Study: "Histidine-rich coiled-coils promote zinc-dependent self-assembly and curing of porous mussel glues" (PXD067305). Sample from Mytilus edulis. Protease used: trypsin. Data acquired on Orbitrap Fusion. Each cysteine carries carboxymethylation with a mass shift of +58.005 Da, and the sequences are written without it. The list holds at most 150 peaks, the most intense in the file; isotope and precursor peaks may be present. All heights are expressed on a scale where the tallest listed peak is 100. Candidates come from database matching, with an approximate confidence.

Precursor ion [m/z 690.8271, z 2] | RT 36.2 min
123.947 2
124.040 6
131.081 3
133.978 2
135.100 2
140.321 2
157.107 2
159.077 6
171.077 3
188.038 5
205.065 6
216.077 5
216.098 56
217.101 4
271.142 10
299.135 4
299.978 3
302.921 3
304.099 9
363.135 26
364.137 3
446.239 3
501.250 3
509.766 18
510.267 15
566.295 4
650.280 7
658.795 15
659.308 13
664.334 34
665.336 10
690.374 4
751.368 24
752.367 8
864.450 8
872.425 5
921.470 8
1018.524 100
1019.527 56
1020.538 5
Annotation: y6+ 664.334, y7+ 751.368, y8+ 864.450, y9+ 921.470, y10+ 1018.524, y10++ 509.766, b2+ 159.077, b3+ 216.098, b4+ 363.135, y10-NH3++ 501.250, b4-CH4SO+ 299.135, b7-CH4SO+ 566.295, a2+ 131.081, internal-GM[+15.9949] 205.065, b3+ iso1 217.101, b4+ iso1 364.137, y10++ iso1 510.267, y6+ iso1 665.336, y7+ iso1 752.367, y10+ iso1 1019.527, y10+ iso2 1020.538
Leading candidate: SAGM[+15.9949]PGLSPGGYE[+14.0157]K (prob. 85%)
Theoretical neutral mass: 1379.6391 Da
Error: +0.4 ppm
Share of listed intensity explained: 80%
Bond coverage: 7 of 13
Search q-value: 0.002
Neutral mass: 1379.640 Da